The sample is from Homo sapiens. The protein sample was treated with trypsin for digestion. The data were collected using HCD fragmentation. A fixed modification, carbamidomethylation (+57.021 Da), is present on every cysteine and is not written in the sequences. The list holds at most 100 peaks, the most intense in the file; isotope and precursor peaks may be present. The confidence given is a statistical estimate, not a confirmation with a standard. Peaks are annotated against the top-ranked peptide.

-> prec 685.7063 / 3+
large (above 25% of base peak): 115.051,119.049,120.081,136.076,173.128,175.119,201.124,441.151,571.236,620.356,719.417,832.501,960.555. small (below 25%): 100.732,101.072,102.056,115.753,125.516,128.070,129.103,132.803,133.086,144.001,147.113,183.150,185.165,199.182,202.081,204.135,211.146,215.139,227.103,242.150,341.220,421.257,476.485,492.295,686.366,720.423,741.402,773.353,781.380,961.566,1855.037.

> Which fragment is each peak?
175.119: y1+ +R
421.257: y3+ +FV
492.295: y4+ +A
620.356: y5+ +Q
719.417: y6+ +V
832.501: y7+ +L
960.555: y8+ +Q
115.051: b1+ +[Carbamyl]-A
202.081: b2+ +S
183.150: internal PL-CO
211.146: internal PL
227.103: internal PE
242.150: internal IQ
341.220: internal QLV
571.236: internal PESQE
101.072: imm(Q)
102.056: imm(E)
120.081: imm(F)
720.423: y6+ iso1
961.566: y8+ iso1

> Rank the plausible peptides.
[Carbamyl]-ASPESQEPLIQLVQAFVR 0.99

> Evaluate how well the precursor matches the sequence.
Since the calculated m/z is 685.7005, the error works out to +8.5 ppm.